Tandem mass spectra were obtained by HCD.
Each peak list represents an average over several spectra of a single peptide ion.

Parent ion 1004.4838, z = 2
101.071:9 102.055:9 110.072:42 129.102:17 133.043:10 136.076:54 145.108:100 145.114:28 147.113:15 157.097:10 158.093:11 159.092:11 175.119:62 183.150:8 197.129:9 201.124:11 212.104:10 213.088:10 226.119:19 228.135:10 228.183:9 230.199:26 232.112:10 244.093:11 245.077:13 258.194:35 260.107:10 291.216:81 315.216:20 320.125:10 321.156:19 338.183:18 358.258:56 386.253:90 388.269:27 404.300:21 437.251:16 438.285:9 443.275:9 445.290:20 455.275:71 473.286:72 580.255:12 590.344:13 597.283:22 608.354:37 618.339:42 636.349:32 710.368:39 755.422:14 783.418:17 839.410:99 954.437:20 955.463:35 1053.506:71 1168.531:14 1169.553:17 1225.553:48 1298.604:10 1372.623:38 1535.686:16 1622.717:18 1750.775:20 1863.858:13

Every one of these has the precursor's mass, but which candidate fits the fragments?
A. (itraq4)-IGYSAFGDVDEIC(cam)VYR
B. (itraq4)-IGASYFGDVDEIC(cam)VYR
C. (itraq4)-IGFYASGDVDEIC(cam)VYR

Answer: B
Ion types: b and y; matched: 19 for A, 23 for B and 17 for C.

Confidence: 99%
Peak annotations:
m/z 145.11: whole tag
m/z 839.41: y(6)
m/z 386.25: b(3)
m/z 473.29: b(4)
m/z 455.28: b(4)-H2O
m/z 1053.51: y(8)
m/z 175.12: y(1)
m/z 358.26: a(3)
m/z 136.08: Y immonium
m/z 1225.55: y(10)
m/z 618.34: b(5)-H2O
m/z 710.37: y(5)
m/z 1372.62: y(11)
m/z 608.35: a(5)
m/z 258.19: b(1)
m/z 955.46: b(8)
m/z 636.35: b(5)
m/z 230.20: a(1)
m/z 597.28: y(4)
m/z 954.44: y(7)
m/z 1750.78: y(15)
m/z 315.22: b(2)
m/z 445.29: a(4)
m/z 321.16: y(2)-NH3
m/z 1622.72: y(13)
m/z 338.18: y(2)
m/z 783.42: b(6)
m/z 1169.55: b(10)
m/z 1535.69: y(12)
m/z 437.25: y(3)
m/z 755.42: a(6)
m/z 1168.53: y(9)
m/z 245.08: int(DE)
m/z 580.26: y(4)-NH3
m/z 158.09: y(1)-NH3
m/z 1298.60: b(11)
m/z 260.11: int(C(cam)V)
m/z 232.11: int(C(cam)V-CO)
m/z 133.04: C(cam) immonium
m/z 320.13: int(FGD)
m/z 102.06: E immonium